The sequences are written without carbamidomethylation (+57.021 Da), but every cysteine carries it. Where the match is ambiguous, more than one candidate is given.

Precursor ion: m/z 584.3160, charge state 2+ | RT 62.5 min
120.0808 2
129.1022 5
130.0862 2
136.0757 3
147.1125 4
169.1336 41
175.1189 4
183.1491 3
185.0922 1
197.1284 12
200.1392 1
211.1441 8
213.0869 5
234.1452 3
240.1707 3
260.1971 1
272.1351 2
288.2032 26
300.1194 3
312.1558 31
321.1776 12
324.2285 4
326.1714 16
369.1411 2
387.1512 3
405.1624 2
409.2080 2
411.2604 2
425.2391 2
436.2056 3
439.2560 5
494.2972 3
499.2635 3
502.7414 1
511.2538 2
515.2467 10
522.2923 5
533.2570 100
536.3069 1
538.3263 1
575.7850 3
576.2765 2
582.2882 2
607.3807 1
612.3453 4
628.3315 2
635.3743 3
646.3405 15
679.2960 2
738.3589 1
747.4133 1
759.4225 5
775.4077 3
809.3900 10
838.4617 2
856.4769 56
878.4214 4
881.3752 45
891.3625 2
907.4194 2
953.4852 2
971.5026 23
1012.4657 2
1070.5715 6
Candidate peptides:
1. PVDPLIPDSSK, probability 99%
Modified residues: none; Elemental formula: C52H86N12O18; Calculated mass: 1166.6183 Da; Bond coverage: 10 of 10; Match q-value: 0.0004
Peak annotations: y1-H2O 129.1022, y1-NH3 130.0862, y1 147.1125, a2 169.1336, internal-PL-CO 183.1491, internal-DP-CO 185.0922, b2 197.1284, internal-PL 211.1441, internal-DP 213.0869, y2 234.1452, internal-PDS 300.1194, b3 312.1558, y3 321.1776, internal-PLI 324.2285, internal-DPL 326.1714, internal-PDSS 387.1512, b4 409.2080, internal-VDPL 425.2391, y4 436.2056, internal-DPLI 439.2560, a5 494.2972, y5-H2O 515.2467, b5 522.2923, y5 533.2570, internal-PLIPD 536.3069, a6 607.3807, y6-H2O 628.3315, b6 635.3743, y6 646.3405, y7 759.4225, y8-H2O 838.4617, y8 856.4769, y9-H2O 953.4852, y9 971.5026, y10 1070.5715

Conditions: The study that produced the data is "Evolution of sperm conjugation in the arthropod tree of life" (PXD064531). Experimental condition: organism: Cuerna striata; material: spermatostyles (pooled from several males); extract: SDS-PAGE gel slice, in-gel tryptic digest; fraction: gel slice 3. Digested with trypsin. The peptides were measured on Orbitrap Fusion Lumos.